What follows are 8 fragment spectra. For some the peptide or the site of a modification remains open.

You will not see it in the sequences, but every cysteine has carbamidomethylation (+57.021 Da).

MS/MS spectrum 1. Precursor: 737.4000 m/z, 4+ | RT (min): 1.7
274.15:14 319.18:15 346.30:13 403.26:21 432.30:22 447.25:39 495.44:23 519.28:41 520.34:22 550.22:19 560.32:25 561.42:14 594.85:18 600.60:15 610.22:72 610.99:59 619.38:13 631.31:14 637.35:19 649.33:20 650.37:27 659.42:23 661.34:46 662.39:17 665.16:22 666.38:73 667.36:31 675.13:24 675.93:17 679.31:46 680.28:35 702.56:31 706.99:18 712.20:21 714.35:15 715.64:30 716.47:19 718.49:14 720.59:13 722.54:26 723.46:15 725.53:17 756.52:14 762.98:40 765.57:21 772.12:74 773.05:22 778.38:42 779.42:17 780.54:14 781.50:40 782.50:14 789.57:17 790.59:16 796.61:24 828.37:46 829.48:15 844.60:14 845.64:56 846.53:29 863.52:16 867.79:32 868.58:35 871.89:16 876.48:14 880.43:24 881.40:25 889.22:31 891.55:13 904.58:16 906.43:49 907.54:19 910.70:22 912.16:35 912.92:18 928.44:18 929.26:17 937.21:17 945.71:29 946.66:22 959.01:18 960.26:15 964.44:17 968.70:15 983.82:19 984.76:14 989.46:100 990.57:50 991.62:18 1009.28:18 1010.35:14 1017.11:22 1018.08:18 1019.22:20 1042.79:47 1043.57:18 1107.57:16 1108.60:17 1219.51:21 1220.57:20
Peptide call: LVLADGLIDASAQHPQLIIDMATLTGAAK, high
Annotated peaks:
y4: 346.30
y5: 447.25
y6: 560.32
y7: 661.34
y9: 863.52
y15 2+: 772.12
y17 2+: 904.58
y19 2+: 983.82
y20 2+: 1019.22
y27 3+: 912.16
b17 2+: 871.89
b18 2+: 928.44
b20 2+: 1042.79
y7 isotope: 662.39

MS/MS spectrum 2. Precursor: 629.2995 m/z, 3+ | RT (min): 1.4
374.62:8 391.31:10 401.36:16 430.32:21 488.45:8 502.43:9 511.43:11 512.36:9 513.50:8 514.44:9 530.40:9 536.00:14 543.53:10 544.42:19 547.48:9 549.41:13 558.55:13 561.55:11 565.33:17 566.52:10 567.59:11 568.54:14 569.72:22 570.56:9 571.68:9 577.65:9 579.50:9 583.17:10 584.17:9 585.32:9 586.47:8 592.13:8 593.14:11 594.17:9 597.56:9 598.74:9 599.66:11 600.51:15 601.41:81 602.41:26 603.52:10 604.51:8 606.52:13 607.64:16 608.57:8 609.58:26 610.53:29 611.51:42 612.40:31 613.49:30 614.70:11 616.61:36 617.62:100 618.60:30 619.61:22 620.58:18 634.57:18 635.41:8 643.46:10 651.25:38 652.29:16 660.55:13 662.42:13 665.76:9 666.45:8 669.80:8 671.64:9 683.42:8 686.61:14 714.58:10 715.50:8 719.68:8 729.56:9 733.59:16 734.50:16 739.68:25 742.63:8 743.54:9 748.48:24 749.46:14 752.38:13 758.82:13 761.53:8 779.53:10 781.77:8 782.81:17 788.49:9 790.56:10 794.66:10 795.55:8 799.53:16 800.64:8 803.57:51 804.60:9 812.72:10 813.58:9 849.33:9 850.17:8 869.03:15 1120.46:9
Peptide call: MMQFLTLDGTFGNPASR, high
Annotated peaks:
y4: 430.32
y5: 544.42
y6: 601.41
y7: 748.48
y10 2+: 511.43
b3: 391.31
b5: 651.25
b6: 752.38
b11 2+: 643.46
y6 isotope: 602.41
b5 isotope: 652.29
y7 isotope: 749.46

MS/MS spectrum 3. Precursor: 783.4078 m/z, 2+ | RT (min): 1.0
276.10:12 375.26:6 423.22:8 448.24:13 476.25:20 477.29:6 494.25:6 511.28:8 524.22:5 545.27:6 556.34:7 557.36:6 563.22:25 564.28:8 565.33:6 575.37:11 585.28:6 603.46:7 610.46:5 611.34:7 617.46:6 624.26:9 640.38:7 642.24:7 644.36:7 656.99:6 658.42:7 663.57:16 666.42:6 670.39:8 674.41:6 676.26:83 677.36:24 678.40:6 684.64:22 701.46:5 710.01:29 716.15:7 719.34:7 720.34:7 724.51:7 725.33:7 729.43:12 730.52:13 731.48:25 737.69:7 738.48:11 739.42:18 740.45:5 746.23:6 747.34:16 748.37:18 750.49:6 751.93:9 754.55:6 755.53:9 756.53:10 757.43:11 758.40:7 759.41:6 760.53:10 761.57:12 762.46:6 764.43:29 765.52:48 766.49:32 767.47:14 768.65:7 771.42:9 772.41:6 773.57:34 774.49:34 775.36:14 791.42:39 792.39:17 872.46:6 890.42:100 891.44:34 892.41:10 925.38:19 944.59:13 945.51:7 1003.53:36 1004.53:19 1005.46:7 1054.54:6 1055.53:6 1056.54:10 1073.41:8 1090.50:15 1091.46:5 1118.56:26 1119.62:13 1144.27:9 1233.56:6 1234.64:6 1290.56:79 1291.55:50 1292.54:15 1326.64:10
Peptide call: FKGDDIVDTVTLSR, high
Annotated peaks:
y3: 375.26
y4: 476.25
y5: 575.37
y7: 791.42
y8: 890.42
y9: 1003.53
y10: 1118.56
y11: 1233.56
y12: 1290.56
y13 2+: 710.01
b2: 276.10
b4: 448.24
b5: 563.22
b10: 1090.50
b5-H2O: 545.27
b7-H2O: 757.43
b10-NH3: 1073.41
a7: 747.34
b6 or y6: 676.26
y4 isotope: 477.29
b5 isotope: 564.28
y7 isotope: 792.39
y8 isotope: 891.44
y9 isotope: 1004.53
b10 isotope: 1091.46
y10 isotope: 1119.62
y12 isotope: 1291.55

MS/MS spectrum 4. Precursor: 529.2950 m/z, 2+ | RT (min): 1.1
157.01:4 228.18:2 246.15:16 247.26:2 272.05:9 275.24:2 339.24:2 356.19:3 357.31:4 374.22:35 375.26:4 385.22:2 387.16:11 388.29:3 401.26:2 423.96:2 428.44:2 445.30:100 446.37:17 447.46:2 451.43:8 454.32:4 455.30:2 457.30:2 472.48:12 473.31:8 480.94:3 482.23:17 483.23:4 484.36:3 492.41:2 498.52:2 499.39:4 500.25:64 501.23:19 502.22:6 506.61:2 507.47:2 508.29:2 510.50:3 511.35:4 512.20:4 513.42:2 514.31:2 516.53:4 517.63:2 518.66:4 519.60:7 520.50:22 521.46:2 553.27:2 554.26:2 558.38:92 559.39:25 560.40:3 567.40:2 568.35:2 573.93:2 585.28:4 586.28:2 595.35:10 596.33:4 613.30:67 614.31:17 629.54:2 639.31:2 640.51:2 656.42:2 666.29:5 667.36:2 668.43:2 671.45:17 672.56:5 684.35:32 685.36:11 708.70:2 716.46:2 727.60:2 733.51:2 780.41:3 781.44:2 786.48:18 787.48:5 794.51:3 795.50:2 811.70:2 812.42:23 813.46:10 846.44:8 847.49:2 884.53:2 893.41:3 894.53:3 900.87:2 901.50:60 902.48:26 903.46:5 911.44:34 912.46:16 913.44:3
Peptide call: GVDDILAQVK, low; alternatively GVDDIIAQVK, low
Annotated peaks (first sequence):
y2: 246.15
y3: 374.22
y4: 445.30
y5: 558.38
y6: 671.45
y7: 786.48
y8: 901.50
b2: 157.01
b3: 272.05
b4: 387.16
b5: 500.25
b6: 613.30
b7: 684.35
b8: 812.42
b9: 911.44
y3-H2O: 356.19
y3-NH3: 357.31
y8-NH3: 884.53
b5-H2O: 482.23
b6-H2O: 595.35
b7-H2O: 666.29
b9-H2O: 893.41
a6: 585.28
precursor-H2O 2+: 520.50
y3 isotope: 375.26
b4 isotope: 388.29
y4 isotope: 446.37
b5-H2O isotope: 483.23
b5 isotope: 501.23
y5 isotope: 559.39
b6-H2O isotope: 596.33
b6 isotope: 614.31
b7-H2O isotope: 667.36
y6 isotope: 672.56
b7 isotope: 685.36
y7 isotope: 787.48
b8 isotope: 813.46
y8 isotope: 902.48
b9 isotope: 912.46

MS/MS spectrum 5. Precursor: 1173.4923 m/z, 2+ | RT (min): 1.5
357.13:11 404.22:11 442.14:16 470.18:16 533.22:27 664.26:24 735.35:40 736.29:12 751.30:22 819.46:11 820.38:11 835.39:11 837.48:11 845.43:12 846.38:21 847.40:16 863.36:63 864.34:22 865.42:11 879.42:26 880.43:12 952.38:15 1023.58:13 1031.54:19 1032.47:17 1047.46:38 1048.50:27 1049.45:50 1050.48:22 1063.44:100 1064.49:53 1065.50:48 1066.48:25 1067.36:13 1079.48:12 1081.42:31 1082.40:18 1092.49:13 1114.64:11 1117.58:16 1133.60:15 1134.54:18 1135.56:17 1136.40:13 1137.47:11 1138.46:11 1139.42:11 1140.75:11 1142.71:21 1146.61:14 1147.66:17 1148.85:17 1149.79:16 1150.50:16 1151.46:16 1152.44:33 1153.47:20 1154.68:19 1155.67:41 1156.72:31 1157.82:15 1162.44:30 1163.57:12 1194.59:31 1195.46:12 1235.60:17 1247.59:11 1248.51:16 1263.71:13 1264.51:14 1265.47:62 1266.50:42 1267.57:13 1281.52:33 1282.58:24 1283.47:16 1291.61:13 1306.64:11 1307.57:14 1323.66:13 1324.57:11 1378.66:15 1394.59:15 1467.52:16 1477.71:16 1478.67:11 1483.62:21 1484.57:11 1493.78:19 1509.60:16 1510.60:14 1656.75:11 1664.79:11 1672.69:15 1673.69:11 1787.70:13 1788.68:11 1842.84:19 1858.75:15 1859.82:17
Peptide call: EMNIADYDAELW(+15.99)QAM(+15.99)EQEK, high
Annotated peaks:
y3: 404.22
y4: 533.22
y6: 751.30
y7: 879.42
y8: 1081.42
y9: 1194.59
y10: 1323.66
y11: 1394.59
y12: 1509.60
y13: 1672.69
y14: 1787.70
y15: 1858.75
b8: 952.38
b10: 1152.44
b11: 1265.47
b12: 1467.52
y8-H2O: 1063.44
b3-H2O: 357.13
b4-H2O: 470.18
b7-NH3: 820.38
b11-H2O: 1247.59
b11-NH3: 1248.51
y7 isotope: 880.43
y8-H2O isotope: 1064.49
y8 isotope: 1082.40
b10 isotope: 1153.47
y9 isotope: 1195.46
b11 isotope: 1266.50
y10 isotope: 1324.57
y12 isotope: 1510.60
y13 isotope: 1673.69
y14 isotope: 1788.68
y15 isotope: 1859.82

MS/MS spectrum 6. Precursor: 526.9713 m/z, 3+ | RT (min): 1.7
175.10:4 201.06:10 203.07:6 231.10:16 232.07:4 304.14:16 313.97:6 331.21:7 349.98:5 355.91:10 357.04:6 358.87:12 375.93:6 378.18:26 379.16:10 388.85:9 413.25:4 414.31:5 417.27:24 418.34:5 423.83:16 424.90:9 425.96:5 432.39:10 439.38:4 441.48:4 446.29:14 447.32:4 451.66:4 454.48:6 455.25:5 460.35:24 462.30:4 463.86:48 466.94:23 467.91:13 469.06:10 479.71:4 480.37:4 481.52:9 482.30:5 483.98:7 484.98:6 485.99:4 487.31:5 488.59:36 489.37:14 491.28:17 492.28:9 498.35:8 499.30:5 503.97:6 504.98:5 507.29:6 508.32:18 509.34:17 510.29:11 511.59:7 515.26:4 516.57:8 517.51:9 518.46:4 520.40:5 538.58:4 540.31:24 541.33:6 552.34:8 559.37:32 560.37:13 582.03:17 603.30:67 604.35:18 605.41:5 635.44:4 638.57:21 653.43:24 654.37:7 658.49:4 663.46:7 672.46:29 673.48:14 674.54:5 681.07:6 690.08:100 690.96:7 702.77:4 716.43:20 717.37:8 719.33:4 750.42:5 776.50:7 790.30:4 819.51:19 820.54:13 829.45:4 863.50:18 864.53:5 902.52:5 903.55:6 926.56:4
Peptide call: VTPLELPLLDALER, high
Annotated peaks:
y1: 175.10
y2: 304.14
y3: 417.27
y5: 603.30
y6: 716.43
y6 2+: 358.87
y7: 829.45
y8: 926.56
y8 2+: 463.86
y9 2+: 520.40
y12 2+: 690.08
b2: 201.06
b5: 540.31
b6: 653.43
b7: 750.42
b8: 863.50
b8 2+: 432.39
b9 2+: 488.59
b11 2+: 582.03
b12 2+: 638.57
b6-H2O: 635.44
y3 isotope: 418.34
b5 isotope: 541.33
y5 isotope: 604.35
b6 isotope: 654.37
y6 isotope: 717.37
b8 isotope: 864.53

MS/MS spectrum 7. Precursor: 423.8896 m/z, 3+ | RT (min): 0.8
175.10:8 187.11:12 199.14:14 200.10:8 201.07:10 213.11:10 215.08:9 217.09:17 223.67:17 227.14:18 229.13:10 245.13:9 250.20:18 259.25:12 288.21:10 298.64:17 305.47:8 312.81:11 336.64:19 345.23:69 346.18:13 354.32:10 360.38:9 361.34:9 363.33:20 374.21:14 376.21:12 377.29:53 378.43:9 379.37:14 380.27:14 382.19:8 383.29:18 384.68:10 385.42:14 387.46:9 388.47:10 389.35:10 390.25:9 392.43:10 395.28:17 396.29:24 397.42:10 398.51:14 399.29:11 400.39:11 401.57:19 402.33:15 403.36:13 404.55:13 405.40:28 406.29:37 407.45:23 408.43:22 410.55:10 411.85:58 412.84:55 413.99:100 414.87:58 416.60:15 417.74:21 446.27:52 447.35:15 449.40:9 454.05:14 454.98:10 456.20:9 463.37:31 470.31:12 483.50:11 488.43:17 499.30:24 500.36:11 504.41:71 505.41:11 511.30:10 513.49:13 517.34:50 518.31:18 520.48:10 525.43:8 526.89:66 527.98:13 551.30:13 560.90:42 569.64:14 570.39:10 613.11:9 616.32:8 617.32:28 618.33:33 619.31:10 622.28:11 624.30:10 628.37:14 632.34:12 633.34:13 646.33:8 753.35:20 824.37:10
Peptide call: MIHELEATGIR, high
Annotated peaks:
y1: 175.10
y2: 288.21
y3: 345.23
y4: 446.27
y5: 517.34
y5 2+: 259.25
y6: 646.33
y9 2+: 513.49
b2: 245.13
b3: 382.19
b4: 511.30
b5: 624.30
b5 2+: 312.81
b6: 753.35
b6 2+: 377.29
b7: 824.37
b8 2+: 463.37
a2: 217.09
y4 isotope: 447.35
y5 isotope: 518.31

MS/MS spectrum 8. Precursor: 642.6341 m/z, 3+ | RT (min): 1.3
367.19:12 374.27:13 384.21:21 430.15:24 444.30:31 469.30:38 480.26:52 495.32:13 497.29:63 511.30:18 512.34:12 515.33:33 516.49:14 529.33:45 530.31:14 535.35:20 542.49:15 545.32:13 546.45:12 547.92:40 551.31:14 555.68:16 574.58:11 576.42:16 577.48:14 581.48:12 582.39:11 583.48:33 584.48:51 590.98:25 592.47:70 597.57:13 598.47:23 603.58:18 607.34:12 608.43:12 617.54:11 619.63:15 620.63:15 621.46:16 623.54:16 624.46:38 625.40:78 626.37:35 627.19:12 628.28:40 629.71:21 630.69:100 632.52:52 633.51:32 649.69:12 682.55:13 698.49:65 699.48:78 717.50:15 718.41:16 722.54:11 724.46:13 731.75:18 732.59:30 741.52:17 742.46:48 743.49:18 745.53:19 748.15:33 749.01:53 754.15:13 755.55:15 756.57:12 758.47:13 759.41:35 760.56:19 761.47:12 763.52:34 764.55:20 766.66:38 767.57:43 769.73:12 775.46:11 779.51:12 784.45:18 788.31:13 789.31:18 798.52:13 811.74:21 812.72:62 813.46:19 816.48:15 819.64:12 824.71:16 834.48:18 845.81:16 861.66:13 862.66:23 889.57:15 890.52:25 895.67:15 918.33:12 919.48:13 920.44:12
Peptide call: DSVGAVVMGPYADLAEGM(+15.99)K, fairly high; alternatively DSVGAVVM(+15.99)GPYADLAEGMK, very low
Annotated peaks (first sequence):
y4: 480.26
y5: 551.31
y11 2+: 584.48
y13 2+: 699.48
y14 2+: 749.01
y15 2+: 784.45
y17 2+: 862.66
b5: 430.15
b6: 529.33
b7: 628.28
b8: 759.41
b9: 816.48
b18 2+: 890.52
y7 or b16-H2O 2+: 779.51
b6 isotope: 530.31
b8 isotope: 760.56

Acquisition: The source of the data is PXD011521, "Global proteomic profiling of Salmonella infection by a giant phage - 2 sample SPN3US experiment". enzyme=trypsin. The mass spectrometer was LTQ Orbitrap Velos. Low-resolution MS/MS; allow 0.5 m/z on fragment masses.